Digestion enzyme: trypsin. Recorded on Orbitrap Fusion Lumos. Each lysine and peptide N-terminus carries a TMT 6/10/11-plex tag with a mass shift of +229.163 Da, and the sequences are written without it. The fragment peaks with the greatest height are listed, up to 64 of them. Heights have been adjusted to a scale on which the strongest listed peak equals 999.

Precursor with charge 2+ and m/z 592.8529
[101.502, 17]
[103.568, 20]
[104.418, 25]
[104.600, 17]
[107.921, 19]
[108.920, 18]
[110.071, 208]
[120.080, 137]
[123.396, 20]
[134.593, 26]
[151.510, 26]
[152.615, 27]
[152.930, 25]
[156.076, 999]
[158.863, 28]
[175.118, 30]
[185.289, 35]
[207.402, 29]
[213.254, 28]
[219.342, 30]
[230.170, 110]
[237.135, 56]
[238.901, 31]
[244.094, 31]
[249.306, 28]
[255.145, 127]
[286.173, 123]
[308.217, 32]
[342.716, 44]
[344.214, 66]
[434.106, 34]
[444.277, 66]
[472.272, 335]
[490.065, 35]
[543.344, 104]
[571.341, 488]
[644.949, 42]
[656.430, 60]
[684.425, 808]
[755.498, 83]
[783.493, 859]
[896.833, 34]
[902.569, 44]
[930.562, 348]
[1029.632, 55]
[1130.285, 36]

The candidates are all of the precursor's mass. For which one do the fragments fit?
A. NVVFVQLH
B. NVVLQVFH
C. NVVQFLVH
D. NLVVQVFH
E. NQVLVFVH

The answer is NQVLVFVH, option E. Counting the matched b and y ions gives 3 for A, 4 for B, 5 for C, 4 for D and 9 for E.

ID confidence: 99%
Peak annotations:
immonium H	110.071
immonium F	120.080
y1	156.076
intact tag	230.170
y2-18	237.135
y2	255.145
b1	344.214
a2	444.277
b2	472.272
a3	543.344
b3	571.341
a4	656.430
b4	684.425
a5	755.498
b5	783.493
a6	902.569
b6	930.562
b7	1029.632